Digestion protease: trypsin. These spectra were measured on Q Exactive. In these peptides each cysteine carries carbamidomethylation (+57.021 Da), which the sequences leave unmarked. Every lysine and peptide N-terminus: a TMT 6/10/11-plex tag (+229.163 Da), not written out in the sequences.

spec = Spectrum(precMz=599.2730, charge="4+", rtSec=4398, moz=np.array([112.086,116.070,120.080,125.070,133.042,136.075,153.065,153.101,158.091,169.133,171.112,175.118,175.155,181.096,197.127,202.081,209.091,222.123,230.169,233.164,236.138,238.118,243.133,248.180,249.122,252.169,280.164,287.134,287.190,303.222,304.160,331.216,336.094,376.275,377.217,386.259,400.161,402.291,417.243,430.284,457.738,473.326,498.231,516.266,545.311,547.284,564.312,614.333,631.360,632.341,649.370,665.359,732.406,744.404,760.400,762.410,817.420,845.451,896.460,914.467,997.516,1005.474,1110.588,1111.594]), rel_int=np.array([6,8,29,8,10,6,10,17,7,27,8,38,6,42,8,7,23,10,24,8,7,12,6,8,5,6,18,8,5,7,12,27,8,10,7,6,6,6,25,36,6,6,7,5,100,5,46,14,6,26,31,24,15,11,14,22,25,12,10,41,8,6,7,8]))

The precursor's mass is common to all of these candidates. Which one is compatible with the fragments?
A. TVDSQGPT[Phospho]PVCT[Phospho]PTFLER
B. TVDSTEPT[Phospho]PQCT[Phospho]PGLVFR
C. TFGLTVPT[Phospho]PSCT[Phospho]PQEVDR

A
Ion types: b and y; matched: 13 for A, 5 for B and 2 for C.

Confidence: firm, 99%
Peak identities:
ion	m/z
y1+	175.118
y2+	304.160
y3+	417.243
y4+	564.312
y5+	665.359
y6+	762.410
b1+	331.216
b2+	430.284
b3+	545.311
b4+	632.341
b5+	760.400
b6+	817.420
b7+	914.467
y1-NH3+	158.091
y2-NH3+	287.134
y4-NH3+	547.284
y6-H2O+	744.404
y7-H3PO4+	845.451
y8-H3PO4+	1005.474
b4-H2O+	614.333
b7-H2O+	896.460
b8-H3PO4+	997.516
a1+	303.222
a2+	402.291
a5+	732.406
int(PV-CO)	169.133
int(PV)	197.127
int(LE)	243.133
int(TF)	249.122
int(GPT[Phospho])	336.094
imm(R-NH3)	112.086
imm(F)	120.080
imm(C(cam))	133.042
intact tag	230.169